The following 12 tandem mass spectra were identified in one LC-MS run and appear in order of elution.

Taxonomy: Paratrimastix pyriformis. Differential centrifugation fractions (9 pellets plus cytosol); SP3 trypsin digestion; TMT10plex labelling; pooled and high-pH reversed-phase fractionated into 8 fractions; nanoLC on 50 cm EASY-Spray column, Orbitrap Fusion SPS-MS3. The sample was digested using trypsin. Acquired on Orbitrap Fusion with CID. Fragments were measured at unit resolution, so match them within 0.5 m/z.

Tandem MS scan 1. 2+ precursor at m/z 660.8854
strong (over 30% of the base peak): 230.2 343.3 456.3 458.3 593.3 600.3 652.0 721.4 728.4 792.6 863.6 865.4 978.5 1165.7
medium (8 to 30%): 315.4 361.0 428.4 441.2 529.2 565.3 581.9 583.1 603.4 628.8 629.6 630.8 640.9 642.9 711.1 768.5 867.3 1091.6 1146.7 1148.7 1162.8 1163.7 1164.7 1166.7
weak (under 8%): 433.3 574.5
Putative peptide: [TMT6plex]-LLHQAAPGER, 99%
Modified residues: a TMT 6/10/11-plex tag on the N-terminus; Intensity explained: 73%; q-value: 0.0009; Protein: Hect e3 ubiquitin (PAPYR_5611, A0ABQ8UHC6); Precursor neutral mass: 1319.756 Da
Peak identities:
mz,ion
361.0,y3
458.3,y4
529.2,y5
600.3,y6
728.4,y7
865.4,y8
433.3,y8^2+
978.5,y9
343.3,b1
456.3,b2
593.3,b3
721.4,b4
792.6,b5
863.6,b6
1146.7,b9
441.2,y4-NH3
315.4,a1
428.4,a2
565.3,a3
652.0,p-H2O^2+

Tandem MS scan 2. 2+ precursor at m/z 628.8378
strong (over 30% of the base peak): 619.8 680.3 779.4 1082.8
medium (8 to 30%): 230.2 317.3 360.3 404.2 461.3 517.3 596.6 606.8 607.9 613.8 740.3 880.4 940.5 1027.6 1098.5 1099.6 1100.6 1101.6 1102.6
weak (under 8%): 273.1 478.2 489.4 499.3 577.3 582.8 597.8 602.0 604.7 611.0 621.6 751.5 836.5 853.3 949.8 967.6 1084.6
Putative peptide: [TMT6plex]-SSIYVTSDR, 99%
Modified residues: a TMT 6/10/11-plex tag on the N-terminus; Intensity explained: 45%; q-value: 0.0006; Protein: Uncharacterized protein (PAPYR_1466, A0ABQ8UWS4); Precursor neutral mass: 1255.661 Da
Peak identities:
mz,ion
478.2,y4
577.3,y5
740.3,y6
853.3,y7
940.5,y8
317.3,b1
404.2,b2
517.3,b3
680.3,b4
779.4,b5
880.4,b6
967.6,b7
273.1,y2-NH3
499.3,b3-H2O
489.4,a3
619.8,p-H2O^2+

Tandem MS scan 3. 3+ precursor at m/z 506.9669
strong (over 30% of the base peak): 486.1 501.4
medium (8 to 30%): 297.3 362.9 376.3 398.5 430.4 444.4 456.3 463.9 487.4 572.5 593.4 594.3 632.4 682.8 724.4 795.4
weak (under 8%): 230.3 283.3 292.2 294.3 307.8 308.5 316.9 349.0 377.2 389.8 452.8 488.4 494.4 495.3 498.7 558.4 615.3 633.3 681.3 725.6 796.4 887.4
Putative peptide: [TMT6plex]-IIHMYQQK[TMT6plex], 99%
Modified residues: a TMT 6/10/11-plex tag on the N-terminus and a TMT 6/10/11-plex tag on K8; Intensity explained: 55%; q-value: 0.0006; Protein: ABC transporter F family member 1 (PAPYR_3329, A0ABQ8UQK7); Precursor neutral mass: 1517.879 Da
Peak identities:
mz,ion
376.3,y1
632.4,y3
316.9,y3^2+
795.4,y4
398.5,y4^2+
463.9,y5^2+
456.3,b2
593.4,b3
297.3,b3^2+
724.4,b4
362.9,b4^2+
887.4,b5
444.4,b5^2+
572.5,b7^2+
487.4,y2-NH3
377.2,y1 13C
488.4,y2-NH3 13C
594.3,b3 13C
633.3,y3 13C
725.6,b4 13C
796.4,y4 13C

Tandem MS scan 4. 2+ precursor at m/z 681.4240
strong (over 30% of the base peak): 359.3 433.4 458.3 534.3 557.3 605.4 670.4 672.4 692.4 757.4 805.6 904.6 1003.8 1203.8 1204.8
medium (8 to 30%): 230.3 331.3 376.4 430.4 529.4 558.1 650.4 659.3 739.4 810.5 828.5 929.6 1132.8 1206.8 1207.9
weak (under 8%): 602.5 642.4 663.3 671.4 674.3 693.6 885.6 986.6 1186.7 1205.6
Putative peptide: [TMT6plex]-EVVLSATGK[TMT6plex], 99%
Modified residues: a TMT 6/10/11-plex tag on the N-terminus and a TMT 6/10/11-plex tag on K9; Intensity explained: 81%; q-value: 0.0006; Protein: Short chain dehydrogenase (PAPYR_5046, A0ABQ8UIF2); Precursor neutral mass: 1360.833 Da
Peak identities:
mz,ion
376.4,y1
433.4,y2
534.3,y3
605.4,y4
692.4,y5
805.6,y6
904.6,y7
1003.8,y8
359.3,b1
458.3,b2
557.3,b3
670.4,b4
757.4,b5
828.5,b6
929.6,b7
674.3,y5-H2O
739.4,b5-H2O
810.5,b6-H2O
331.3,a1
430.4,a2
529.4,a3
642.4,a4
672.4,p-H2O^2+
558.1,b3 13C
671.4,b4 13C

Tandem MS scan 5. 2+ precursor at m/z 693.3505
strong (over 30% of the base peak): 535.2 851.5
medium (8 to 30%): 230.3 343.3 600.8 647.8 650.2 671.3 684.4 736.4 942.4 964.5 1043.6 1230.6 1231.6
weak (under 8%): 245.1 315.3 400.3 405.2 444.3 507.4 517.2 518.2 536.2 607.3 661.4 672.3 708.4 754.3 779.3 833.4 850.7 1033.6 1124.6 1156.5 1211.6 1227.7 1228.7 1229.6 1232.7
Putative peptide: [TMT6plex]-LTYEDLC[Carbamidomethyl]SR, 99%
Modified residues: a TMT 6/10/11-plex tag on the N-terminus and carbamidomethylation on C7; Intensity explained: 77%; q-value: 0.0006; Protein: BAR domain (PAPYR_4423, A0ABQ8UKC2); Precursor neutral mass: 1384.686 Da
Peak identities:
mz,ion
535.2,y4
650.2,y5
779.3,y6
942.4,y7
1043.6,y8
343.3,b1
444.3,b2
607.3,b3
736.4,b4
851.5,b5
964.5,b6
1124.6,b7
1211.6,b8
245.1,y2-NH3
405.2,y3-NH3
518.2,y4-NH3
833.4,b5-H2O
315.3,a1
684.4,p-H2O^2+
536.2,y4 13C

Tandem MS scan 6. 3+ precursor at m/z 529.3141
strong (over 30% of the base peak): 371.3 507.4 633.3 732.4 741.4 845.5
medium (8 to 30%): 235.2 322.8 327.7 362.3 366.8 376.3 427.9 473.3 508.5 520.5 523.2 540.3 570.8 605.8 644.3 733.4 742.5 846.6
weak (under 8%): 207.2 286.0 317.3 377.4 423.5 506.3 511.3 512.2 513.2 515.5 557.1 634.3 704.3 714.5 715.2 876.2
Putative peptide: [TMT6plex]-AFGQVLPHMK[TMT6plex], 99%
Modified residues: a TMT 6/10/11-plex tag on the N-terminus and a TMT 6/10/11-plex tag on K10; Intensity explained: 80%; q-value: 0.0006; Protein: Uncharacterized protein (PAPYR_5319, A0ABQ8UHT7); Precursor neutral mass: 1584.920 Da
Peak identities:
mz,ion
376.3,y1
507.4,y2
644.3,y3
322.8,y3^2+
741.4,y4
371.3,y4^2+
427.9,y5^2+
633.3,b4
732.4,b5
366.8,b5^2+
845.5,b6
423.5,b6^2+
540.3,b8^2+
605.8,b9^2+
714.5,b5-H2O
523.2,p-H2O^3+
377.4,y1 13C
508.5,y2 13C
634.3,b4 13C
733.4,b5 13C
742.5,y4 13C
846.6,b6 13C

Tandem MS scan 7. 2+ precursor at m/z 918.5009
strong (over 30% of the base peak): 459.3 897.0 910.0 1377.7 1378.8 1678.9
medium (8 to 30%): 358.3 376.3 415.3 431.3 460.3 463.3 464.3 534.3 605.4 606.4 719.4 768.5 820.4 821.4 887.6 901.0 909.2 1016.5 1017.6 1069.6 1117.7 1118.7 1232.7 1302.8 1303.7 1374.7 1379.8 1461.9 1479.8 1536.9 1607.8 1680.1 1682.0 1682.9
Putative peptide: [TMT6plex]-AGTPYTTFYAASK[TMT6plex], 99%
Modified residues: a TMT 6/10/11-plex tag on the N-terminus and a TMT 6/10/11-plex tag on K13; Intensity explained: 43%; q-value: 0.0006; Protein: Short chain dehydrogenase (PAPYR_3278, A0ABQ8UN79); Precursor neutral mass: 1834.987 Da
Peak identities:
mz,ion
376.3,y1
463.3,y2
534.3,y3
605.4,y4
768.5,y5
1016.5,y7
1117.7,y8
1377.7,y10
358.3,b2
459.3,b3
719.4,b5
820.4,b6
1302.8,b10
431.3,a3
910.0,p-H2O^2+
460.3,b3 13C
464.3,y2 13C
606.4,y4 13C

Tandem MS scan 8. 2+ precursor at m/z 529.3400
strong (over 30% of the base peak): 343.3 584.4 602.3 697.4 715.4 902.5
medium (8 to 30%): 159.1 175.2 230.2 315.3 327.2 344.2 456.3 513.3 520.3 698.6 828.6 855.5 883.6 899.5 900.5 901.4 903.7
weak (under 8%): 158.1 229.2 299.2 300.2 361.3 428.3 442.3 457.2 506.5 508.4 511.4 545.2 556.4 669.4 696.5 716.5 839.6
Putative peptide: [TMT6plex]-LIGALWR, 99%
Modified residues: a TMT 6/10/11-plex tag on the N-terminus; Intensity explained: 63%; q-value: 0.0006; Protein: Thioredoxin reductase (PAPYR_1168, A0ABQ8US97); Precursor neutral mass: 1056.665 Da
Peak identities:
mz,ion
175.2,y1
361.3,y2
545.2,y4
602.3,y5
715.4,y6
343.3,b1
456.3,b2
513.3,b3
584.4,b4
697.4,b5
883.6,b6
158.1,y1-NH3
315.3,a1
428.3,a2
556.4,a4
669.4,a5
520.3,p-H2O^2+
159.1,immonium W
698.6,b5 13C
716.5,y6 13C

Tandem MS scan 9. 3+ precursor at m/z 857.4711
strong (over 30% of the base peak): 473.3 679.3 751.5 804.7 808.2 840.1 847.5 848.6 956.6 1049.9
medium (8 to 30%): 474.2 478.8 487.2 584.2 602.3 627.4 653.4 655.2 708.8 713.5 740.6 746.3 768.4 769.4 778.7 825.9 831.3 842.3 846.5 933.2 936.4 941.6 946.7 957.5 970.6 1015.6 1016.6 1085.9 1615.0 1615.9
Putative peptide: [TMT6plex]-LPAPAPAPAPMEELPEQEPK[TMT6plex], 90%
Modified residues: a TMT 6/10/11-plex tag on the N-terminus and a TMT 6/10/11-plex tag on K20; Intensity explained: 51%; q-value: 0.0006; Protein: Ribosome biogenesis protein NSA1 (PAPYR_8257, A0ABQ8UCK6); Precursor neutral mass: 2569.391 Da
Peak identities:
mz,ion
473.3,y2
602.3,y3
956.6,y6
478.8,y6^2+
778.7,y11^2+
946.7,y15^2+
679.3,b5
847.5,b7
1015.6,b9
751.5,b13^2+
1615.0,b14
808.2,b14^2+
1049.9,b18^2+
769.4,y11-H2O^2+
474.2,y2 13C
957.5,y6 13C
1016.6,b9 13C

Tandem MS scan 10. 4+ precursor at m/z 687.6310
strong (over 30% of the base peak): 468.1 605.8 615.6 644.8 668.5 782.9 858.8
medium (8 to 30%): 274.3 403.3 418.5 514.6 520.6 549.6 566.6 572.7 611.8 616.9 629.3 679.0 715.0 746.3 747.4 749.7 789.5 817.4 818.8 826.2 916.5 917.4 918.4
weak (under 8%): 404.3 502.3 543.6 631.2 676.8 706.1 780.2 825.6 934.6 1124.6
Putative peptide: [TMT6plex]-GAHQLVVPVVPTMSSVVADEVEVR, 99%
Modified residues: a TMT 6/10/11-plex tag on the N-terminus; Intensity explained: 34%; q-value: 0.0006; Protein: Dolichyl-diphosphooligosaccharide--protein glycosyltransferase subunit 1 (PAPYR_1777, A0ABQ8UTC9); Precursor neutral mass: 2746.495 Da
Peak identities:
mz,ion
274.3,y2
403.3,y3
502.3,y4
631.2,y5
746.3,y6
817.4,y7
916.5,y8
858.8,y16^2+
418.5,b6^2+
934.6,b7
468.1,b7^2+
615.6,b10^2+
780.2,b13^2+

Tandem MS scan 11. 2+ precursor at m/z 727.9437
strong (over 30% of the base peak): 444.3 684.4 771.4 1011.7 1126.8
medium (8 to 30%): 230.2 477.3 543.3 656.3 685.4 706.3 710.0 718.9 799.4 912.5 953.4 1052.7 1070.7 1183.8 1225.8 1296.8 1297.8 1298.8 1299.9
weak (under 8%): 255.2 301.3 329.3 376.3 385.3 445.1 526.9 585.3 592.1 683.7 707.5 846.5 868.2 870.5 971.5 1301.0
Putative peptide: [TMT6plex]-VDVLDVTVLPR, 99%
Modified residues: a TMT 6/10/11-plex tag on the N-terminus; Intensity explained: 78%; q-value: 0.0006; Protein: Uncharacterized protein (PAPYR_8413, A0ABQ8UAP8); Precursor neutral mass: 1453.873 Da
Peak identities:
mz,ion
385.3,y3
585.3,y5
684.4,y6
799.4,y7
912.5,y8
1011.7,y9
1126.8,y10
329.3,b1
444.3,b2
543.3,b3
656.3,b4
771.4,b5
870.5,b6
971.5,b7
1070.7,b8
1183.8,b9
255.2,y2-NH3
953.4,b7-H2O
1052.7,b8-H2O
301.3,a1
718.9,p-H2O^2+
445.1,b2 13C
685.4,y6 13C

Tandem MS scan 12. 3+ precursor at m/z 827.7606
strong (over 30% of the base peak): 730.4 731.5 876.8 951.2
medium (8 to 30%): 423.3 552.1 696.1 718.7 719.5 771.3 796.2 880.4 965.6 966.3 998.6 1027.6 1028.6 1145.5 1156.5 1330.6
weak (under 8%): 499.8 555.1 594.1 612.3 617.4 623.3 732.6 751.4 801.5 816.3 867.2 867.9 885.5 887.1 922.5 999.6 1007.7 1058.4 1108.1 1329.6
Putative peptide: [TMT6plex]-STGAAIPPNAMTLFEQAETFR, 90%
Modified residues: a TMT 6/10/11-plex tag on the N-terminus; Intensity explained: 52%; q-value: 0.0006; Protein: Dynein heavy chain 17 (PAPYR_7802, A0ABQ8UEL3); Precursor neutral mass: 2480.260 Da
Peak identities:
mz,ion
423.3,y3
552.1,y4
623.3,y5
751.4,y6
880.4,y7
1027.6,y8
876.8,y15^2+
617.4,b5
730.4,b6
801.5,b14^2+
965.6,b17^2+
1145.5,b20-H2O^2+ or b20-NH3^2+
731.5,b6 13C
1028.6,y8 13C